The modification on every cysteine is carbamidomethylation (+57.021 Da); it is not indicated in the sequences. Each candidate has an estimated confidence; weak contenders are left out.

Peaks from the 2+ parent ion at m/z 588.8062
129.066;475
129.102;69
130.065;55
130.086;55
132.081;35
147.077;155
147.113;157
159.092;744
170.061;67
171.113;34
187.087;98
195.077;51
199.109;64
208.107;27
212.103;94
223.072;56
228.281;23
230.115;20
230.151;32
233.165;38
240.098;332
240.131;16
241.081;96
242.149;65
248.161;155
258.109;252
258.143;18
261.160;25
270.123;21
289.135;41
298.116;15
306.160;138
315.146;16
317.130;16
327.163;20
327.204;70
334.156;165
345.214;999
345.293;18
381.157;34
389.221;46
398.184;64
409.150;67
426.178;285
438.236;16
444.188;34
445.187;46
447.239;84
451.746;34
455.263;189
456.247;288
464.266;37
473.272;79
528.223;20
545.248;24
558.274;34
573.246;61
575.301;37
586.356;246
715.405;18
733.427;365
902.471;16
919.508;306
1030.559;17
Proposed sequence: EQWFLQPTK (0.99)
Mods: none
Molecular formula: C56H81N13O15
Monoisotopic mass: 1175.5975 Da
Error: +0.3 ppm
Share of listed intensity explained: 77%
Precursor neutral mass: 1175.598 Da
Stretches of unproven order: E1-Q2
Peak annotations: y1-H2O 129.102, y1-NH3 130.086, y1 147.113, immonium W 159.092, int(PT-CO) 171.113, int(PT) 199.109, a2 230.115, y2-H2O 230.151, int(FL-CO) 233.165, b2-H2O 240.098, b2-NH3 241.081, int(LQ) 242.149, y2 248.161, b2 258.109, int(FL) 261.160, int(WF-CO) 306.160, int(QW) 315.146, y3-H2O 327.204, int(WF) 334.156, y3 345.214, int(FLQ) 389.221, b3-H2O 426.178, b3 444.188, int(WFL) 447.239, y7-NH3++ 451.746, y4-H2O 455.263, y4-NH3 456.247, y4 473.272, b4-H2O 573.246, int(QWFL) 575.301, y5 586.356, y6 733.427, y7-NH3 902.471, y7 919.508

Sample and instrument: The sample under study is from Bombyx mori. Recorded for this sample: material: whole animal; time: egg, freshly laid (white); stage: egg. Protein digestion was performed with trypsin. MS2 spectra: HCD, acquired on Orbitrap Exploris 480.